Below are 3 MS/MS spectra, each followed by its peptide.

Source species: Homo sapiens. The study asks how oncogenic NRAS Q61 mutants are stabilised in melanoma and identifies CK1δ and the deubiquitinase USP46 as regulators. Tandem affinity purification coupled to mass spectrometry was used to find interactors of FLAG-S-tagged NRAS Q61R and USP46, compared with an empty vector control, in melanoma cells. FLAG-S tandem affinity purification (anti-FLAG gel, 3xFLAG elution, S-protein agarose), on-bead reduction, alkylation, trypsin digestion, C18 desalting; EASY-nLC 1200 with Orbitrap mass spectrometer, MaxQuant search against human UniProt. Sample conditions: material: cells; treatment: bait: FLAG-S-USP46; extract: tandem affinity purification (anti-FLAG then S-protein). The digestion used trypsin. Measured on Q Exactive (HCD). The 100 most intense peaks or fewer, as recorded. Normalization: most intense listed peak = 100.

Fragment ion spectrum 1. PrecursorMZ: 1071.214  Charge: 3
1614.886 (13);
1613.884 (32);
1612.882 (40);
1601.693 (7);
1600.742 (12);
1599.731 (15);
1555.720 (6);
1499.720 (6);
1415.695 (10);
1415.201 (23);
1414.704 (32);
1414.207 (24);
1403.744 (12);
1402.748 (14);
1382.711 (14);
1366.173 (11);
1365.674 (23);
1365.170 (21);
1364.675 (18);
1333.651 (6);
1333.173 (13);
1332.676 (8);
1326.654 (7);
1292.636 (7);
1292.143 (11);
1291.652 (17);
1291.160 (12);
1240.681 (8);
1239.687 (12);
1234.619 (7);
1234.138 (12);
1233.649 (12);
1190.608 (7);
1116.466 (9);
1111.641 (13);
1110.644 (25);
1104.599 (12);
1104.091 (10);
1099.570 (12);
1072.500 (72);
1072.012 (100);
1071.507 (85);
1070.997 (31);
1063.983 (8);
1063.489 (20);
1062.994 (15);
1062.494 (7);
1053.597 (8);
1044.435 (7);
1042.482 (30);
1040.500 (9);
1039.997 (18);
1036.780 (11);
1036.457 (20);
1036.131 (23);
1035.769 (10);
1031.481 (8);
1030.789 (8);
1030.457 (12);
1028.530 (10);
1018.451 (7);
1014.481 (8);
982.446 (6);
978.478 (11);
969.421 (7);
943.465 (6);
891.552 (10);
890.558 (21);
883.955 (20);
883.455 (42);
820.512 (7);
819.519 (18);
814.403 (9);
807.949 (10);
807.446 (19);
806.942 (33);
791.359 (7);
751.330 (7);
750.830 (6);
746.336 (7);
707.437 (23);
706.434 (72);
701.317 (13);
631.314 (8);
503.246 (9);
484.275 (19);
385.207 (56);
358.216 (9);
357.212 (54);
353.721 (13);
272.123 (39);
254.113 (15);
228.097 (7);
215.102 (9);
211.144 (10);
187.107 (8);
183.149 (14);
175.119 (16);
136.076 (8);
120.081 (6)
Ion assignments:
  175.119 y1+ +R
  706.434 y6+
  353.721 y6++
  819.519 y7+ +L
  890.558 y8+ +A
  1110.644 y10+ +GY
  1239.687 y11+ +E
  1402.748 y12+ +Y
  1612.882 y14+ +PI
  806.942 y14++
  272.123 DGV internal
  503.246 PIYE internal
  136.076 imm(Y)
  707.437 y6+ 13C
  807.446 y14++ 13C
  807.949 y14++ 13C2
  1111.641 y10+ 13C
  1240.681 y11+ 13C
  1403.744 y12+ 13C
  1613.884 y14+ 13C
  1614.886 y14+ 13C2
Proposed sequence: TTGIVM[+15.9949]DSGDGVTHIVPIYEGYALPHAILR (prob. 0.90)
PTMs: oxidation on M6
From protein: Beta-actin-like protein 2 (ACTBL2, Q562R1)

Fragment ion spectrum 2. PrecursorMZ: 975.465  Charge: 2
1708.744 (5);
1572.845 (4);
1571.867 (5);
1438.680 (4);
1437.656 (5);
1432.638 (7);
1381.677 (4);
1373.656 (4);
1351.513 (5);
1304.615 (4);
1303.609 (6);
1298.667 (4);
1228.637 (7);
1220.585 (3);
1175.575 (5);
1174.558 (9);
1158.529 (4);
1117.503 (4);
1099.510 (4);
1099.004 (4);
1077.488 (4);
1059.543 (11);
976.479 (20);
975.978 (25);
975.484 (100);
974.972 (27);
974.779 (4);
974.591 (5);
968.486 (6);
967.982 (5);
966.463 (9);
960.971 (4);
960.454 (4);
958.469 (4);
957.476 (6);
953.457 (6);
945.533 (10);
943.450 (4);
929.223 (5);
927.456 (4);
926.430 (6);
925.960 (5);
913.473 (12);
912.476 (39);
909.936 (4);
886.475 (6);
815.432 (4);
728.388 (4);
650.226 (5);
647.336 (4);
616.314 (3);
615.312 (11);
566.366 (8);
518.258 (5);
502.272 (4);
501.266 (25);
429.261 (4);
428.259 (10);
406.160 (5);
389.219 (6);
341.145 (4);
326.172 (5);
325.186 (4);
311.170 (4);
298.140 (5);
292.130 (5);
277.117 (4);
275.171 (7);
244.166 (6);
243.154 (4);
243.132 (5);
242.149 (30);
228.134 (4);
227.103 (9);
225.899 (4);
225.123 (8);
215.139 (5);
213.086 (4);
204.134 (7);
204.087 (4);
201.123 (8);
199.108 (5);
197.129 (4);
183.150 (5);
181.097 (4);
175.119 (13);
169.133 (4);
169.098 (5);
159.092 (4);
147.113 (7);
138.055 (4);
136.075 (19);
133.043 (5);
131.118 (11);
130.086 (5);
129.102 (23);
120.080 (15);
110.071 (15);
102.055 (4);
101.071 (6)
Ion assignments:
  147.113 y1+ +K
  204.134 y2+ +G
  275.171 y3+ +A
  501.266 y5+ +PE
  615.312 y6+ +N
  728.388 y7+ +L
  815.432 y8+ +S
  912.476 y9+ +P
  1059.543 y10+ +F
  1174.558 y11+ +D
  1303.609 y12+ +E
  1432.638 y13+ +E
  1708.744 y15+ +FE
  242.149 b2+ +LQ
  389.219 b3+ +F
  518.258 b4+ +E
  129.102 y1-H2O+
  130.086 y1-NH3+
  225.123 b2-NH3+
  966.463 parent-H2O++
  298.140 PEA internal
  325.186 LNP internal
  341.145 NPE internal
  406.160 FEE internal
  101.071 imm(Q)
  102.055 imm(E)
  120.080 imm(F)
  243.154 b2+ 13C
  502.272 y5+ 13C
  616.314 y6+ 13C
  913.473 y9+ 13C
  1304.615 y12+ 13C
Proposed sequence: LQFEEEDFPSLNPEAGK (prob. 0.99)
PTMs: none
From protein: Vasculin-like protein 1 (GPBP1L1, Q9HC44)

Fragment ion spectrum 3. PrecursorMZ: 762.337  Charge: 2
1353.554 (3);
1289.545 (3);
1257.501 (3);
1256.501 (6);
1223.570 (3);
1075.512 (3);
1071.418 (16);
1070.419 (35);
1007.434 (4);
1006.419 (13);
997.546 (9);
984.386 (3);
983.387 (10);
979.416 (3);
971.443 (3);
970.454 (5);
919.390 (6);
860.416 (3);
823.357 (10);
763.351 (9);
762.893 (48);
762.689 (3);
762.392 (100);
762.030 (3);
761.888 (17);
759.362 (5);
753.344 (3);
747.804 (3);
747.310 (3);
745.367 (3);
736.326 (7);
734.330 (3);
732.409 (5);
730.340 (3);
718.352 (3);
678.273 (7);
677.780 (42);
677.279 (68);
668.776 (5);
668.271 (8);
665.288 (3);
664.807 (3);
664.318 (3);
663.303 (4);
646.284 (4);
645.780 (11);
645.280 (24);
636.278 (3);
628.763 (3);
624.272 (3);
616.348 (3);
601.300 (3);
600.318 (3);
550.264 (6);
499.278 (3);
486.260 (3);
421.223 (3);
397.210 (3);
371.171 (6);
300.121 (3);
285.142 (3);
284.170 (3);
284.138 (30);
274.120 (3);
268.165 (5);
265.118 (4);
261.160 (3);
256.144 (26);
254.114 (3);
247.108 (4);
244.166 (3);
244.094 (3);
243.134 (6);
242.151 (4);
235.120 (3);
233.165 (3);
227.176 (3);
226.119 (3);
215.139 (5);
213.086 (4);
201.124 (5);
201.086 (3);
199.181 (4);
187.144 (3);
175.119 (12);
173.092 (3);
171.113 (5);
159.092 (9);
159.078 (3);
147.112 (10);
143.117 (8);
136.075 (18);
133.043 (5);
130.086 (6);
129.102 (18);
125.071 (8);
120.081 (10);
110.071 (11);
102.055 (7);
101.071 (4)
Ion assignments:
  175.119 y1+ +R
  421.223 y3+ +VM[+15.9949]
  550.264 y4+ +E
  665.288 y5+ +D
  736.326 y6+ +A
  823.357 y7+ +S
  983.387 y8+ +C[+57.0215]
  1070.419 y9+ +S
  1256.501 y10+ +W
  1353.554 y11+ +P
  677.279 y11++
  171.113 b2+ +GL
  268.165 b3+ +P
  759.362 y7-CH4SO+
  919.390 y8-CH4SO+
  1006.419 y9-CH4SO+
  645.280 y11-CH4SO++
  668.271 y11-H2O++
  143.117 a2+
  371.171 PWS internal
  102.055 imm(E)
  133.043 imm(C(cam))
  159.092 imm(W)
  645.780 y11-CH4SO++ 13C
  646.284 y11-CH4SO++ 13C2
  668.776 y11-H2O++ 13C
  677.780 y11++ 13C
  984.386 y8+ 13C
  1071.418 y9+ 13C
  1257.501 y10+ 13C
Proposed sequence: GLPWSC[+57.0215]SADEVM[+15.9949]R (prob. 0.99)
PTMs: carbamidomethylation on C6 and oxidation on M12
From protein: Heterogeneous nuclear ribonucleoprotein H2 (HNRNPH2, P55795)